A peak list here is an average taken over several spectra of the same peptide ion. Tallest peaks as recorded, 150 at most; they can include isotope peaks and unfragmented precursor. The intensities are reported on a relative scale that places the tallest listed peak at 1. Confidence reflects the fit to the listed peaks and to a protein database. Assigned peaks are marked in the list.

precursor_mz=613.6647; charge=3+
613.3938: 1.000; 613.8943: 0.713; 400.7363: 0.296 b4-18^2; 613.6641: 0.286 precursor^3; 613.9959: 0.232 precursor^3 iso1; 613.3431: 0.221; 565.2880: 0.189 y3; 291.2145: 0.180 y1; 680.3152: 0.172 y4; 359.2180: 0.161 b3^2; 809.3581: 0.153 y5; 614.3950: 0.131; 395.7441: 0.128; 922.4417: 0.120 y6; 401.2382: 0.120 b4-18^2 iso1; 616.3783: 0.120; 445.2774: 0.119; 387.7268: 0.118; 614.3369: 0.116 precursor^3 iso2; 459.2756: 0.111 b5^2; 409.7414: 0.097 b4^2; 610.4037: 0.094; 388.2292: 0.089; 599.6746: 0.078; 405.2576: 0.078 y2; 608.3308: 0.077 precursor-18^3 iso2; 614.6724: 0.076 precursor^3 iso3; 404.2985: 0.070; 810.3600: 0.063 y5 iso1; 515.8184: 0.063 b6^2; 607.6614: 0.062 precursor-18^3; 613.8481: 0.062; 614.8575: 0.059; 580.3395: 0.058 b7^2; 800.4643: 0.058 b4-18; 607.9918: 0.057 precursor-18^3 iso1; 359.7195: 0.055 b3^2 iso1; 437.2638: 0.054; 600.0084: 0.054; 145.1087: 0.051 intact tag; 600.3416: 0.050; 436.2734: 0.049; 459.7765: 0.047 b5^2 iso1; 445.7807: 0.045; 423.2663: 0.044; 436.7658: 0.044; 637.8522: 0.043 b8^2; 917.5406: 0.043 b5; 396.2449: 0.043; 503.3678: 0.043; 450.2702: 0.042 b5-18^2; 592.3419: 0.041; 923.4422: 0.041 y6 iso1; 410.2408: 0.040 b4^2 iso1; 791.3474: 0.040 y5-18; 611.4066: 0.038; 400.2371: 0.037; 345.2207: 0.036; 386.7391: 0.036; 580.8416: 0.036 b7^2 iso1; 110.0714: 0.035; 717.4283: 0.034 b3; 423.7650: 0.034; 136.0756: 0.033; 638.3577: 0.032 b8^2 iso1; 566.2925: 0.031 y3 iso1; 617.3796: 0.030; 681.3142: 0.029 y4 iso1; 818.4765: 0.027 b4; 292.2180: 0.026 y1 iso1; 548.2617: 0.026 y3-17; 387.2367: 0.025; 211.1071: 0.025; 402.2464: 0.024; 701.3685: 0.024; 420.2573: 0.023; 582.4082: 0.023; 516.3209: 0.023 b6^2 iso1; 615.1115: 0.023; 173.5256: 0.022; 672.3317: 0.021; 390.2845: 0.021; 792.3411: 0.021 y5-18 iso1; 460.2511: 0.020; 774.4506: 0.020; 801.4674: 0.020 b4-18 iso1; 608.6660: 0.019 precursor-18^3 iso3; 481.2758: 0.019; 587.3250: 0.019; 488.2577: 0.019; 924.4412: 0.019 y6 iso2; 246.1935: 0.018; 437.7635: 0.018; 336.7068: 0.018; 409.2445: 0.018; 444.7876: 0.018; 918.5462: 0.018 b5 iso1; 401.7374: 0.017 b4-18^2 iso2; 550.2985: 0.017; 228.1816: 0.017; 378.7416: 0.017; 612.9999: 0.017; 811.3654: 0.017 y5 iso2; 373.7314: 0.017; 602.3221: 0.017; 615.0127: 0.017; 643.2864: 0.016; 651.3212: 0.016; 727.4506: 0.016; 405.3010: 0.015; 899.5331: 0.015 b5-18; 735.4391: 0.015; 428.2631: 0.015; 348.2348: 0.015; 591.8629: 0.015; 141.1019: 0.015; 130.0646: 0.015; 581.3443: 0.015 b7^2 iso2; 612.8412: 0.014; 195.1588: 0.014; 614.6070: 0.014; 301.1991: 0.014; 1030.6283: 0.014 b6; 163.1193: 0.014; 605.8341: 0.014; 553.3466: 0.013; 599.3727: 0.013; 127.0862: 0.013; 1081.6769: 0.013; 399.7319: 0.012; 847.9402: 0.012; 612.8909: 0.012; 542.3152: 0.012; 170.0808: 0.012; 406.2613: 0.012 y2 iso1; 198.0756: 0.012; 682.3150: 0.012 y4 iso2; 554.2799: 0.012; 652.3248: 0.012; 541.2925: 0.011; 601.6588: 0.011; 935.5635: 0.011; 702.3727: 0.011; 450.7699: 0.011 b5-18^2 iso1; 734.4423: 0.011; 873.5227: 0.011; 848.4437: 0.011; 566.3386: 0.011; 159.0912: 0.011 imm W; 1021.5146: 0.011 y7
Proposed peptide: (itraq4)-K(itraq4)WNTVIEDC(cam)NK(itraq4) - very strong, 99%
PTMs: an iTRAQ 4-plex tag on the N-terminus, an iTRAQ 4-plex tag on K1, carbamidomethylation on C9 and an iTRAQ 4-plex tag on K11
Elemental formula: C72[13C]9H131N20[15N]3O23S
Intensity explained: 44%
Stretches of unproven order: K1-N3

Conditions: Source organism: Plasmodium falciparum. Fragmentation method: HCD.